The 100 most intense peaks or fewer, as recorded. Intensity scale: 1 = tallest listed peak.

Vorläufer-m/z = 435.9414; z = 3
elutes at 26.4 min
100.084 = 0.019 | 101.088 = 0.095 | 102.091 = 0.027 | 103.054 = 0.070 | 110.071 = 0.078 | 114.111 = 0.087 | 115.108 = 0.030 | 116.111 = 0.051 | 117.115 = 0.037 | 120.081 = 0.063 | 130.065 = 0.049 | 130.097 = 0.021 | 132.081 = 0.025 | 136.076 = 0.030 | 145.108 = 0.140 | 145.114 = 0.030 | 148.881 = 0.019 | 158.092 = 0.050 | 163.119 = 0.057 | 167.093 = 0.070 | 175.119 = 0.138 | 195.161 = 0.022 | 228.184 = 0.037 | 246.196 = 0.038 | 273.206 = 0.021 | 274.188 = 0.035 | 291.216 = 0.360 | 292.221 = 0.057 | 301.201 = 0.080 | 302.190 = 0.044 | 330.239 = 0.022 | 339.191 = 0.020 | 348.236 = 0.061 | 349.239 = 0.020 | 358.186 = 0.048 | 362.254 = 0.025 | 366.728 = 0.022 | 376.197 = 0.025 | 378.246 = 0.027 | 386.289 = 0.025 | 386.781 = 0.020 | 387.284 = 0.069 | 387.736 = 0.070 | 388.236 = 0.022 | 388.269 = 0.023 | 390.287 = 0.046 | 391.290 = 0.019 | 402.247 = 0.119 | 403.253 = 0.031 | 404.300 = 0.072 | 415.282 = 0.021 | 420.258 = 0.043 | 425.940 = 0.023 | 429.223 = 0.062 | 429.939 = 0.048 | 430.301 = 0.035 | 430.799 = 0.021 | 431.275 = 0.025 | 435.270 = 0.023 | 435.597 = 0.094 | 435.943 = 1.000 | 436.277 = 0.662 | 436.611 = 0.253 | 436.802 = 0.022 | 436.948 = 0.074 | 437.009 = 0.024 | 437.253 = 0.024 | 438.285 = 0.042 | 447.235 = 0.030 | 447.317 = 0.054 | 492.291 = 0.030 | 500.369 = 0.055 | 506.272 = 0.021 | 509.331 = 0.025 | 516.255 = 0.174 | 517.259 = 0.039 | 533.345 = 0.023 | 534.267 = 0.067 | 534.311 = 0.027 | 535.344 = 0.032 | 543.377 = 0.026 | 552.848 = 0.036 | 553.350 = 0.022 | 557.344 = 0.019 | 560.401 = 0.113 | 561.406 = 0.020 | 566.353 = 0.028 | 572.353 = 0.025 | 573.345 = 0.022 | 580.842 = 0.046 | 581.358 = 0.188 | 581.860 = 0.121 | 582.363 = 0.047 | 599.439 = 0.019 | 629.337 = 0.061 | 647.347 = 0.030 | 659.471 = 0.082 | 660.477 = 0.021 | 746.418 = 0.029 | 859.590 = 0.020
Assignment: [iTRAQ4plex]-GSSASLVLK[iTRAQ4plex]R 0.99
Elemental formula: C51[13C]6H104N16[15N]2O16; Intensity explained: 55%; Measured neutral mass: 1304.802 Da
Matched peaks: 114.111 = tag reporter; 115.108 = tag reporter; 116.111 = tag reporter; 117.115 = tag reporter; 145.108 = intact tag; 158.092 = y1-NH3; 175.119 = y1; 330.239 = y4++; 358.186 = b3-H2O; 376.197 = b3; 386.781 = y5++; 429.223 = b4-H2O; 429.939 = prec-H2O+++; 430.301 = y6++; 430.799 = y6++ isotope; 435.943 = prec+++; 436.277 = prec+++ isotope; 436.611 = prec+++ 2nd isotope; 436.948 = prec+++ 3rd isotope; 447.235 = b4; 447.317 = y2; 506.272 = a5; 509.331 = y8++; 516.255 = b5-H2O; 517.259 = b5-H2O isotope; 534.267 = b5; 543.377 = y3-NH3; 552.848 = y9++; 553.350 = y9++ isotope; 557.344 = b9-H2O++; 560.401 = y3; 561.406 = y3 isotope; 566.353 = b9++; 629.337 = b6-H2O; 647.347 = b6; 659.471 = y4; 660.477 = y4 isotope; 746.418 = b7; 859.590 = y6

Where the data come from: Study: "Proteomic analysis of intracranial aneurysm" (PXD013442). The sample was taken from Homo sapiens. Conditions of this sample: material: brain vessel tissue; groups in itraq mix: control and three intracranial aneurysm subgroups (pooled). Digestion: trypsin. Instrument = LTQ Orbitrap; fragmentation = HCD.